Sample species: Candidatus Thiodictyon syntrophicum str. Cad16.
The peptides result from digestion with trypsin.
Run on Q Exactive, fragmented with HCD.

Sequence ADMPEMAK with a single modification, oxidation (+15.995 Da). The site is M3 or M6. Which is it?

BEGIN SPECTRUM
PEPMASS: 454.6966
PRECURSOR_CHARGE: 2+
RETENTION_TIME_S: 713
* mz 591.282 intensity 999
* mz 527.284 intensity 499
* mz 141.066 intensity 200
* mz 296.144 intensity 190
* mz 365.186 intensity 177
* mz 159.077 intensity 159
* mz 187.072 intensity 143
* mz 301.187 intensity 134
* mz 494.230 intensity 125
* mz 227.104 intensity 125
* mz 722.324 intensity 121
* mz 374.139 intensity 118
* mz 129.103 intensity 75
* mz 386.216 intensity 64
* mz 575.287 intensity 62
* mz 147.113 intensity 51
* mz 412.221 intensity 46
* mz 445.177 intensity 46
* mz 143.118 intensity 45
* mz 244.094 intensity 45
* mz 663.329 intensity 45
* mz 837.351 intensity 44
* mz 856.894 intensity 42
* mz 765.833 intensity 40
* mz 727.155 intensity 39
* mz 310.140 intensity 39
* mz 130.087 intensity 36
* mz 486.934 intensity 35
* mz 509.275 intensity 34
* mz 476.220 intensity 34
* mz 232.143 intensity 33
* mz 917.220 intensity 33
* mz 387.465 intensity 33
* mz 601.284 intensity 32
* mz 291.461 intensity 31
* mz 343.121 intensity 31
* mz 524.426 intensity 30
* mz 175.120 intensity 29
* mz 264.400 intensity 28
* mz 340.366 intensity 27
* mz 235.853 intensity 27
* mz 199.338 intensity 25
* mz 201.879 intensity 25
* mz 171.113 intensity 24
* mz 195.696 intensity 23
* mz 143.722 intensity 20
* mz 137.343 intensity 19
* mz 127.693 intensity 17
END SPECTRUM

Assigned site M6: ADMPEM[+15.9949]AK. The fragment evidence, y5 2+ at 296.144, y3 at 365.186 and y5 at 591.282, agrees with M6 but not with M3.

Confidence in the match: almost certain, 99%
Ions assigned: 147.113 is y1; 365.186 is y3; 494.230 is y4; 591.282 is y5; 296.144 is y5 2+; 722.324 is y6; 837.351 is y7; 187.072 is b2; 129.103 is y1-H2O; 130.087 is y1-NH3; 301.187 is y3-CH4SO; 476.220 is y4-H2O; 527.284 is y5-CH4SO; 159.077 is a2; 227.104 is internal PE; 374.139 is internal PEM[+15.9949]; 445.177 is internal PEM[+15.9949]A